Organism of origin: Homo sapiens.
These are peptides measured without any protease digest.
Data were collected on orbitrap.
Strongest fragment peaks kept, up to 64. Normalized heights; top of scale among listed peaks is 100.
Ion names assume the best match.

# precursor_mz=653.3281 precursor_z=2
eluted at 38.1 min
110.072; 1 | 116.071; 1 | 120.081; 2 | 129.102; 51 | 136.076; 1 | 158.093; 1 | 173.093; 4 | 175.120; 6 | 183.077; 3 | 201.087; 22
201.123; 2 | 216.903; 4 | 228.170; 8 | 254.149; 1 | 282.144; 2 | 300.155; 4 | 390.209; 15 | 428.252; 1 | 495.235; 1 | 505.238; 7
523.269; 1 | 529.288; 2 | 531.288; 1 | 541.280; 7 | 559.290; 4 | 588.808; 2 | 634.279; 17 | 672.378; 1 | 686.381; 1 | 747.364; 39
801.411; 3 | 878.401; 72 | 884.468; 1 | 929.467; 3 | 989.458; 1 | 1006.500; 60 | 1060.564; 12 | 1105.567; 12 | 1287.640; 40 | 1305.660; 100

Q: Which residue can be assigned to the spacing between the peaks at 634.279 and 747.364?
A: It works out to 113.085, which fits leucine or isoleucine (L/I) (residue mass 113.084).

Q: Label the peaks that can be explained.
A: 175.12 = y1 | 390.21 = y3 | 505.24 = y4 | 634.28 = y5 | 747.36 = y6 | 878.40 = y7 | 1006.50 = y8 | 1105.57 = y9 | 588.81 = y10(2+) | 201.09 = b2 | 300.16 = b3 | 428.25 = b4 | 559.29 = b5 | 672.38 = b6 | 801.41 = b7 | 158.09 = y1-NH3 | 989.46 = y8-NH3 | 495.24 = y8-NH3(2+) | 183.08 = b2-H2O | 282.14 = b3-H2O | 541.28 = b5-H2O | 173.09 = a2 | 228.17 = VK internal

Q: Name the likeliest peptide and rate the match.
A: EAVKMLEDSQR
Confidence: 0.99
Alternatives: -